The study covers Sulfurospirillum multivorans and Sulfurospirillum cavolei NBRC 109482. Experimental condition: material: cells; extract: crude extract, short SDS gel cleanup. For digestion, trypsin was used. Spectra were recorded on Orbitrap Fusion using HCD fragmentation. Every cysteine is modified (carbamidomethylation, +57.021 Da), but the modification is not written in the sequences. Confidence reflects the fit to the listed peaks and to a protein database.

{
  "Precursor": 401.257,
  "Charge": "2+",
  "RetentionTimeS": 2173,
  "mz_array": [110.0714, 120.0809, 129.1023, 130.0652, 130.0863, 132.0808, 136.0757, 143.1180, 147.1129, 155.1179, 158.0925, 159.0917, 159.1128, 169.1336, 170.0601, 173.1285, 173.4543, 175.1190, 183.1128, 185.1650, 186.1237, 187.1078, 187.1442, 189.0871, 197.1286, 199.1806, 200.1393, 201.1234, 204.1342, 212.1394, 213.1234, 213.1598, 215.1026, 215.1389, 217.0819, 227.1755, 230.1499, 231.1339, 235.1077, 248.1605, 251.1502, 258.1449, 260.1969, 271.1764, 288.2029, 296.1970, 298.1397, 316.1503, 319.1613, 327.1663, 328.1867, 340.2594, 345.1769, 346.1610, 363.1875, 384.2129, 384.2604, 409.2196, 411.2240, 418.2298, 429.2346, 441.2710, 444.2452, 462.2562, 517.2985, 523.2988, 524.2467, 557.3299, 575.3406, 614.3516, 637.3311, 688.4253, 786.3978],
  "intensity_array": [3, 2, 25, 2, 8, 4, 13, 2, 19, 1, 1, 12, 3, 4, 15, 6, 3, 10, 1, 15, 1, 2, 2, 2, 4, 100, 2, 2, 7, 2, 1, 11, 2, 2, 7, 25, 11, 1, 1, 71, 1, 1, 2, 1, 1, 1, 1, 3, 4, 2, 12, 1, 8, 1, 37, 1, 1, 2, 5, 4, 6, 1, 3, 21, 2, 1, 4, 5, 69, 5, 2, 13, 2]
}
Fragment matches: 147.11 [y1], 248.16 [y2], 363.19 [y3], 462.26 [y4], 575.34 [y5], 688.43 [y6], 227.18 [b2], 340.26 [b3], 129.10 [y1-H2O], 130.09 [y1-NH3], 230.15 [y2-H2O], 231.13 [y2-NH3], 345.18 [y3-H2O], 346.16 [y3-NH3], 444.25 [y4-H2O], 557.33 [y5-H2O], 199.18 [a2], 185.17 [internal LV-CO], 187.11 [internal VD-CO], 189.09 [internal DT-CO], 213.16 [internal LV], 215.10 [internal VD], 217.08 [internal DT], 298.14 [internal VDT-H2O], 316.15 [internal VDT], 328.19 [internal LVD], 429.23 [internal LVDT], 441.27 [internal ILVD]
Candidates, best first: {"LILVDTK": "confident, 99%"}
Modifications: none
Explained intensity: 76%
Protein: Branched-chain amino acid binding protein, LivJ-like (SMUL_2131, A0AA86AN70)